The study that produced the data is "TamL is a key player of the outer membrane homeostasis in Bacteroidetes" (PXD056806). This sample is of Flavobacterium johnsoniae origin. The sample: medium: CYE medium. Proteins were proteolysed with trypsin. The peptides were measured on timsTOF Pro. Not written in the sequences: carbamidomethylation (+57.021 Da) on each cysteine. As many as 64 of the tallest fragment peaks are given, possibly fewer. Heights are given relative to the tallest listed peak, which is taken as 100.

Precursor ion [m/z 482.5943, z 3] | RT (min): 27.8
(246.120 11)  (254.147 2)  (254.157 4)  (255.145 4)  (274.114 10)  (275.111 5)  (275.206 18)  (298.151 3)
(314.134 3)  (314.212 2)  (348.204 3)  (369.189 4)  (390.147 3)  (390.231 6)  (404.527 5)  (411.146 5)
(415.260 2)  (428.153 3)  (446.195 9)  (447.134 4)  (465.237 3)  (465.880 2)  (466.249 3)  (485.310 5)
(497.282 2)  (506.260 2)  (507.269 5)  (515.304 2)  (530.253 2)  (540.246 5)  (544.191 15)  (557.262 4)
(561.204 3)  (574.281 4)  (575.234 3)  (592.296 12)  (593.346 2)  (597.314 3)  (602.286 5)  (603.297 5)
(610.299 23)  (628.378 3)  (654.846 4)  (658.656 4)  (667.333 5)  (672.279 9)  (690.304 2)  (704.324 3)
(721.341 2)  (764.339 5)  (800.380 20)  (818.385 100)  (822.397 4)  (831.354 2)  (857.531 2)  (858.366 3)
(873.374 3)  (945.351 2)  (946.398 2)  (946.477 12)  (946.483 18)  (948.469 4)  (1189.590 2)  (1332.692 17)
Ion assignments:
y7+ 818.385
y10++ 610.299
y7-H2O+ 800.380
y2+ 275.206
y8+ 946.483
y11+ 1332.692
int PESDD 544.191
y5+ 592.296
int PESDDK 672.279
y3+ 390.231
y5-H2O+ 574.281
int ESDD 447.134
y8-NH3++ 465.237
int PES 314.134
b5+ 628.378
b3+ 314.212
y6+ 721.341
Peptide call: LLSWKPESDDKK (99%)
PTMs: none | Elemental formula: C65H104N16O21 | Monoisotopic mass: 1444.7562 Da | Precursor mass error: +3.4 ppm | Intensity explained: 58% | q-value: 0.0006 | Protein match: Glycosyl hydrolase-like 10 domain-containing protein (Fjoh_4809, A5FAG6) | Protein positions: 421-432 | Taxon: Flavobacterium johnsoniae | Precursor neutral mass: 1444.761 Da | Specificity: one end was not made by the enzyme | Order not fixed by the main ion series: S8-D9